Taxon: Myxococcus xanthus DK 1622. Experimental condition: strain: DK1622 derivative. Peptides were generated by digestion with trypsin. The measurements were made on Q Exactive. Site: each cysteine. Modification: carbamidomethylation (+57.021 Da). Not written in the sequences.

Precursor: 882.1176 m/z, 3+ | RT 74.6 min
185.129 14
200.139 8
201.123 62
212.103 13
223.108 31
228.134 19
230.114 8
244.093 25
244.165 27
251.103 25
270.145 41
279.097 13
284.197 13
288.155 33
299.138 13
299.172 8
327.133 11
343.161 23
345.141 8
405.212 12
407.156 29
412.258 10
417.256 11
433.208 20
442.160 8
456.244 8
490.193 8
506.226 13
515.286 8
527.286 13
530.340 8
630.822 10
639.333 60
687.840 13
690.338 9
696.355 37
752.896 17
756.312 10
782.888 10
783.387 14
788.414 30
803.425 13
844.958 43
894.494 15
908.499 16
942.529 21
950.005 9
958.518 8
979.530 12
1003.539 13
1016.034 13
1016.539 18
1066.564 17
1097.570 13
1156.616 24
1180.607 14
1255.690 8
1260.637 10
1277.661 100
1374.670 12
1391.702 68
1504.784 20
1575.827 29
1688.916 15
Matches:
1. SLSYYDQVIAINPNSANTYLNKR [firm]
Mods: none; Monoisotopic mass: 2643.3293 Da; Error: +0.6 ppm; Matched intensity: 84%; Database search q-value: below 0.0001; Species: Myxococcus xanthus
Ion assignments: internal-IA (185.129); internal-QV-CO (200.139); b2 (201.123); internal-NP (212.103); internal-SY-CO (223.108); internal-QV (228.134); internal-DQ (244.093); internal-SY (251.103); b3-H2O (270.145); internal-YD (279.097); internal-VIA (284.197); b3 (288.155); internal-PNS (299.138); internal-AIN (299.172); internal-YY (327.133); internal-DQV (343.161); internal-YDQ (407.156); internal-QVIA (412.258); y3 (417.256); b4-H2O (433.208); internal-YYD (442.160); internal-DQVI (456.244); internal-YDQV (506.226); y4 (530.340); y11-NH3²⁺ (630.822); y11²⁺ (639.333); y12-NH3²⁺ (687.840); y12²⁺ (696.355); y13²⁺ (752.896); y14²⁺ (788.414); y15²⁺ (844.958); y16²⁺ (894.494); y7 (908.499); y17-NH3²⁺ (950.005); y17²⁺ (958.518); y8 (979.530); y18²⁺ (1016.034); y18²⁺+i (1016.539); y9 (1066.564); y19²⁺ (1097.570); y10 (1180.607); y11-NH3 (1260.637); y11 (1277.661); y12-NH3 (1374.670); y12 (1391.702); y13 (1504.784); y14 (1575.827); y15 (1688.916)